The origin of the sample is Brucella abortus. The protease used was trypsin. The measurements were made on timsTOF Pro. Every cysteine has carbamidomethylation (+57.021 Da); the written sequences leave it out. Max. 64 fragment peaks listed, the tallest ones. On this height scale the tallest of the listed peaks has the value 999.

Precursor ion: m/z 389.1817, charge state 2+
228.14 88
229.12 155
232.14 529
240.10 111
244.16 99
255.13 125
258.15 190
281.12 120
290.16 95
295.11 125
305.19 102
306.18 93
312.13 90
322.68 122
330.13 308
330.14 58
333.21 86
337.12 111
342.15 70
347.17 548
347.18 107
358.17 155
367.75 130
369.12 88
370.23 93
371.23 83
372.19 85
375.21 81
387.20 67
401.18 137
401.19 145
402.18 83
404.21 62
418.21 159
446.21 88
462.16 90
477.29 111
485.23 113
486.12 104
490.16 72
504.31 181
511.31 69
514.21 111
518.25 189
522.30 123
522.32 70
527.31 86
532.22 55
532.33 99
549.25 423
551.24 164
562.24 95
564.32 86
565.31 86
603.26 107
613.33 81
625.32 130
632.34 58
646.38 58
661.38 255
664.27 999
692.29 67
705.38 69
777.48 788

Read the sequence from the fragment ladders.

A precursor at m/z 389.1817 with charge 2+ means a neutral mass of 776.349 Da.

y series, C-terminal residue first, counted from water plus a proton (19.018):
y2 232.14: +213.12 = tentatively G + R, or N + V, order unknown
y3 347.17: +115.03 = D
y4 418.21: +71.04 = A
y5 549.25: +131.04 = M
y6 664.27: +115.02 = D
Between the last y ion and the whole peptide (MH+): 113.09 = L/I

b series, read from the N-terminus, starting from a proton (1.007):
b2 229.12: +228.11 = tentatively D + L/I, or E + V, or M + P, order unknown
b? 603.26: +374.14 = a gap (residues unknown)
From the final b ion to the full peptide (MH+, water subtracted): 156.09 = R

Across the two ladders, b 603.26 to the complement of y 232.14: 57.04 = G

LDMADGR, calculated mass 776.349 Da, is the peptide that was matched. The ladders do not distinguish L from I.

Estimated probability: 99%
Assignments: b2 229.12, y2 232.14, y3-NH3 330.14, b3-H2O 342.15, y3 347.17, y4-NH3 401.18, y4 418.21, y5-NH3 532.22, y5 549.25, b6 603.26, y6 664.27